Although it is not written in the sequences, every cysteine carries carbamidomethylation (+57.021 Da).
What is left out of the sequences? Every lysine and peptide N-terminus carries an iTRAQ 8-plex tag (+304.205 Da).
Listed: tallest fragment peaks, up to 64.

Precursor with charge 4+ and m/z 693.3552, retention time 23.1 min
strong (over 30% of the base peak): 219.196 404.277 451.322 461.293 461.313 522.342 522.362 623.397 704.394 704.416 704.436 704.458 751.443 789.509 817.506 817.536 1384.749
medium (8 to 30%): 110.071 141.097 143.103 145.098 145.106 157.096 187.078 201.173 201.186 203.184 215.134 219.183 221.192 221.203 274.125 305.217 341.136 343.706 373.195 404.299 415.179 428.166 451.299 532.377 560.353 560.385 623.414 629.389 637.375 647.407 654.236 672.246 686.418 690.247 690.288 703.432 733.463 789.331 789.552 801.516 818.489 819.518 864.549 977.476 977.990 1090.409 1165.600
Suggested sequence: VGVSGLPSSSSDEVDGELQTAK
Probability correct: 90%
Mods: only the fixed ones; Chemical formula: C103[13C]14H196N30[15N]2O44; Bonds covered: 9 of 21; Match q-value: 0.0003; Observed mass: 2769.392 Da; Stretches of unproven order: V3-S4, P7-E17, L18-Q19
Assigned peaks:
* 451.322 = y1
* 704.416 = b5
* 817.506 = b6
* 461.293 = b2
* 404.277 = b1
* 789.509 = a6
* 623.397 = y3
* 522.362 = y2
* 686.418 = b5-H2O
* 647.407 = b4
* 733.463 = y4-H2O
* 532.377 = a3
* 629.389 = b4-H2O
* 415.179 = internal DGEL
* 864.549 = y5
* 977.476 = y16++

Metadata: The sample was prepared from Arachis hypogaea. Experimental condition: run type: fraction series; material: shell; extract: high-pH reversed-phase peptide fraction; itraq channels: mixed treatment conditions. The proteins were cleaved with trypsin. Spectra from TripleTOF 5600.